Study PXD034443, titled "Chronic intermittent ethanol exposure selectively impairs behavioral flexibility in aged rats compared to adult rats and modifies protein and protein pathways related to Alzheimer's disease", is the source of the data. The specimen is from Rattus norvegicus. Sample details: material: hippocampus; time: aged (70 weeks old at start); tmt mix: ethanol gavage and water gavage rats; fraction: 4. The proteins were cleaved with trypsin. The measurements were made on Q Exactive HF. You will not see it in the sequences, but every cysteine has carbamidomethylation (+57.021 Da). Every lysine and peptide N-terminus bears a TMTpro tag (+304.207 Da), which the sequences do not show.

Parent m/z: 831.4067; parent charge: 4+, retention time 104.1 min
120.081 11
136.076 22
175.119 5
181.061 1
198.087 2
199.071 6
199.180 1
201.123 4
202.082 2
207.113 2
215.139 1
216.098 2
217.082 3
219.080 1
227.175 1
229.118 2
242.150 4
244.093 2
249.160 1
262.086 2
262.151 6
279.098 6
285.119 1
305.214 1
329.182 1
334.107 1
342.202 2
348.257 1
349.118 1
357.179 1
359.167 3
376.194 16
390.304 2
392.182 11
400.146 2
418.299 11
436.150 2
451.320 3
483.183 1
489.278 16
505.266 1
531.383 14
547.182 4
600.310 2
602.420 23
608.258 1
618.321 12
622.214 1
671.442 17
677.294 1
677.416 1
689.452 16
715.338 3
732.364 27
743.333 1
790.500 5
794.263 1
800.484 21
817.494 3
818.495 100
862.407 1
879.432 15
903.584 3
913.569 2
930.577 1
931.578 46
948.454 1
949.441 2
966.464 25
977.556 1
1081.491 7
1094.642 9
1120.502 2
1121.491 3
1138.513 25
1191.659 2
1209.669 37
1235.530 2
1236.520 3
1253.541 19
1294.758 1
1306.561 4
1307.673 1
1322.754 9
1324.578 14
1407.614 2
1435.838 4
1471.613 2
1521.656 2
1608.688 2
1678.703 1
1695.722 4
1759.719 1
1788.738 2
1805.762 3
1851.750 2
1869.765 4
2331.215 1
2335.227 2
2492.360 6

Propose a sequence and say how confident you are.
LLASEIYDILQSSNM(ox)ADGDSFNEINSR
Confidence in the match: very strong

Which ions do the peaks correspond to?
imm. F at 120.081 | imm. Y at 136.076 | y1 at 175.119 | int. QS-H2O at 198.087 | int. SE-H2O at 199.071 | int. IL-CO at 199.180 | int. DI-CO at 201.123 | int. SN at 202.082 | int. QS at 216.098 | int. SE at 217.082 | int. M(ox)A at 219.080 | int. IL at 227.175 | int. DI at 229.118 | int. LQ at 242.150 | int. NE at 244.093 | int. NM(ox) at 262.086 | y2 at 262.151 | int. YD at 279.098 | tag ion at 305.214 | int. LQS at 329.182 | int. M(ox)AD at 334.107 | int. DIL at 342.202 | int. SNM(ox) at 349.118 | int. NEI at 357.179 | y3-NH3 at 359.167 | y3 at 376.194 | a1 at 390.304 | int. IYD at 392.182 | b1 at 418.299 | int. SSNM(ox) at 436.150 | y4 at 489.278 | int. IYDI at 505.266 | b2 at 531.383 | y5-H2O at 600.310 | b3 at 602.420 | y5 at 618.321 | b4-H2O at 671.442 | b4 at 689.452 | y6-NH3 at 715.338 | y6 at 732.364 | a5 at 790.500 | b5-H2O at 800.484 | b5 at 818.495 | y7-NH3 at 862.407 | y7 at 879.432 | a6 at 903.584 | b6-H2O at 913.569 | b6 at 931.578 | y8-H2O at 948.454 | y8-NH3 at 949.441 | y8 at 966.464 | y9 at 1081.491 | b7 at 1094.642 | y10-H2O at 1120.502 | y10-NH3 at 1121.491 | y10 at 1138.513 | b8-H2O at 1191.659 | b8 at 1209.669 | y11-H2O at 1235.530 | y11-NH3 at 1236.520 | y11 at 1253.541 | a9 at 1294.758 | y12-H2O at 1306.561 | b9 at 1322.754 | y12 at 1324.578 | y13-CH4SO at 1407.614 | b10 at 1435.838 | y13 at 1471.613 | y14-CH4SO at 1521.656 | y15-CH4SO at 1608.688 | y16-CH4SO at 1695.722 | y16 at 1759.719 | y17-H2O at 1869.765